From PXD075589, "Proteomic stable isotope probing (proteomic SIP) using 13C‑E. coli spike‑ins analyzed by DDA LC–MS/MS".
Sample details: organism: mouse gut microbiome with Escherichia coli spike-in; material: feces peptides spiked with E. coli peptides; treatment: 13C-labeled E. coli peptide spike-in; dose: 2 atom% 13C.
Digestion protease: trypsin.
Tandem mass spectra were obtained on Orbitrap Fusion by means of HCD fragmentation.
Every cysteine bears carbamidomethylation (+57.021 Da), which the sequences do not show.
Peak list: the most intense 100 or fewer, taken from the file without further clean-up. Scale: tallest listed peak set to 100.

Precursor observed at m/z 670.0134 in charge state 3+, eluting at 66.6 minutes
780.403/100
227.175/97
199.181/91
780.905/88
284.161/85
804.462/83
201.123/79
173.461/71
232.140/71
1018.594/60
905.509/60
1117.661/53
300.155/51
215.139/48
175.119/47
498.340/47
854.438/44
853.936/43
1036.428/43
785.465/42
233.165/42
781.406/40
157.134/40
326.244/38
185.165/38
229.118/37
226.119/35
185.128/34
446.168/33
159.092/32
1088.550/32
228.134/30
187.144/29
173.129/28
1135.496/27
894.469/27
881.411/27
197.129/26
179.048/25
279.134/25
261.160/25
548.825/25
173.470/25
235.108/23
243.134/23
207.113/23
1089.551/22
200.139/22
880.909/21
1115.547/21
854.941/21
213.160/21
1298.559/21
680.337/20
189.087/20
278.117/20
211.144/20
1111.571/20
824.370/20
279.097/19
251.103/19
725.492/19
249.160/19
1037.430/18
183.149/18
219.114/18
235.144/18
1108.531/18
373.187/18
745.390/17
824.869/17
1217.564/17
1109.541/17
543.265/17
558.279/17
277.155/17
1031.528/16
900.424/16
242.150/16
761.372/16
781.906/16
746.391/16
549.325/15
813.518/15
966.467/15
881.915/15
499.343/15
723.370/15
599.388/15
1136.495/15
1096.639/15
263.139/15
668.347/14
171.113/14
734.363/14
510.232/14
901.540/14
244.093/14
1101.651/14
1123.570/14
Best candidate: STIFPQFVGHTIAVYDGR - 99%
Calculated monoisotopic mass: 2007.0214 Da
Precursor error: -1.5 ppm
Explained intensity: 23%
Peak labels: 175.119: y1; 189.087: b2; 232.140: y2; 284.161: b3-H2O; 510.232: y4; 680.337: y6; 780.403: y14^2; 780.905: y14^2 13C; 781.406: y14^2 13C2; 781.906: y14^2 13C3; 853.936: y15^2; 854.438: y15^2 13C; 854.941: y15^2 13C2; 894.469: y8; 1031.528: y9; 1088.550: y10; 1089.551: y10 13C